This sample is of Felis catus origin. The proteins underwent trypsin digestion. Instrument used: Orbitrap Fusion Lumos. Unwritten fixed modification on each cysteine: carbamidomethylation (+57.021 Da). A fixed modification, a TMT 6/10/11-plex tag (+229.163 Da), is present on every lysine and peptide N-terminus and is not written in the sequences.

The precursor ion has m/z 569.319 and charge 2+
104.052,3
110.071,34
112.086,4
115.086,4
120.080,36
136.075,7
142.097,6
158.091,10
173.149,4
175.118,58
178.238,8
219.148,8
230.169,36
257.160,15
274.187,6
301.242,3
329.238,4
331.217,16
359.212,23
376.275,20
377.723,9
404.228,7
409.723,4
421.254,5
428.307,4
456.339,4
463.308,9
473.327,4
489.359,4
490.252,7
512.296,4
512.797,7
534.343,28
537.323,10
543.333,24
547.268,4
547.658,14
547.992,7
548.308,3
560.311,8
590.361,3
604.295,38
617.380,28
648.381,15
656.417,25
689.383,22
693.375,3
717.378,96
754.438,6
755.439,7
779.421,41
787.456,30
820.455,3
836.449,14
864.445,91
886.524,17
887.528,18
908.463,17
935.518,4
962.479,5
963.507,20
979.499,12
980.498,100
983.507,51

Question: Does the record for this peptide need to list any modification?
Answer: No.

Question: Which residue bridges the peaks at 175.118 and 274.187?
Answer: Gap of 99.069 observed, consistent with residue mass 99.068 for valine (V).

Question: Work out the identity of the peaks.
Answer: 104.052 (imm(M)); 112.086 (imm(R-NH3)); 120.080 (imm(F)); 158.091 (y1-NH3); 175.118 (y1); 230.169 (cleaved tag); 257.160 (y2-NH3); 274.187 (y2); 331.217 (a1); 359.212 (b1); 404.228 (y3-NH3); 421.254 (y3); 490.252 (b2); 534.343 (y4); 547.268 (b3); 560.311 (precursor-H2O++); 604.295 (b4); 648.381 (y6); 689.383 (a5); 717.378 (b5); 779.421 (y7); 836.449 (a6); 864.445 (b6); 935.518 (a7); 963.507 (b7)

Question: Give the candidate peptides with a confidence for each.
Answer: EMGGLFVR (very strong, 99%)

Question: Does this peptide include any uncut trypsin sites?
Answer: The peptide contains none.

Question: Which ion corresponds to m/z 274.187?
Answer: Peak at m/z 274.187, assigned y2: the last 2 residues (VR), charge 1+.

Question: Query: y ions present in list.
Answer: y1, y2, y3, y4, y6 and y7.